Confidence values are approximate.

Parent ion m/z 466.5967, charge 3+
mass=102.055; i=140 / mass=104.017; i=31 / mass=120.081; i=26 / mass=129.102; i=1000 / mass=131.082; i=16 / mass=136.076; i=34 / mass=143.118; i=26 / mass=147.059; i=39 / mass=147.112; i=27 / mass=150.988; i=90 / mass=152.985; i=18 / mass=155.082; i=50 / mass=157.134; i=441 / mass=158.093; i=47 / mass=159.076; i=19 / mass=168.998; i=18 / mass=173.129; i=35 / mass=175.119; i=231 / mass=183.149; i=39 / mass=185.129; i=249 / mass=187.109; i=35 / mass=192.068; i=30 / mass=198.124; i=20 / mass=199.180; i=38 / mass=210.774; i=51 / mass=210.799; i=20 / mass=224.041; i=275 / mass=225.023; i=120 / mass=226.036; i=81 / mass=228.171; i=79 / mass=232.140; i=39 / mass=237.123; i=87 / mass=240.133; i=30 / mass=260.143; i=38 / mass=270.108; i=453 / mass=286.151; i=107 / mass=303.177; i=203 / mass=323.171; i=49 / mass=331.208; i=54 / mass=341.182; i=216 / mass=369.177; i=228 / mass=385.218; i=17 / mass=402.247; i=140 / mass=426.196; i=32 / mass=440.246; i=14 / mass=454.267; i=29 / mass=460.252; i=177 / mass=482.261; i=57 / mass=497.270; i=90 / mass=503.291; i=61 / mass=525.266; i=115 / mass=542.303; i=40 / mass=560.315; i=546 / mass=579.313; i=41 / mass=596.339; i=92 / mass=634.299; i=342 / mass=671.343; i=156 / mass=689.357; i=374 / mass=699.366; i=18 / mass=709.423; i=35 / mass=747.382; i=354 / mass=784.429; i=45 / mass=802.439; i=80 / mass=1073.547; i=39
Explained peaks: y1 +R = 175.119, y2 +Q = 303.177, y3 +V = 402.247, y4 +T = 503.291, y5 +G = 560.315, y6 +E = 689.357, y7 +L = 802.439, y10 +GDV = 1073.547, b2 +VK = 228.171, b5 +PGD = 497.270, b6 +V = 596.339, b7 +L = 709.423, y1-NH3 = 158.093, y2-NH3 = 286.151, y3-NH3 = 385.218, y5-H2O = 542.303, y6-H2O = 671.343, y7-H2O = 784.429, b5-H2O++ = 240.133, b6-NH3 = 579.313, internal PGD = 270.108, internal PGDV = 369.177, internal PGDVL = 482.261, imm E = 102.055
Leading candidate: VKPGDVLEGTVQR, probability 0.99
Modifications: none
Theoretical neutral mass: 1396.7674 Da
Explained intensity: 43%
Protein: Small ribosomal subunit protein bS1 homolog (ypfD, P38494)
Taxon: Bacillus subtilis
Measured neutral mass: 1396.768 Da
Order taken from the database: V1-K2, G4-D5

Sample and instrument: Species: Bacillus subtilis subsp. subtilis str. 168. Recorded for this sample: strain: 168. The peptides result from digestion with trypsin. Source instrument: Q Exactive.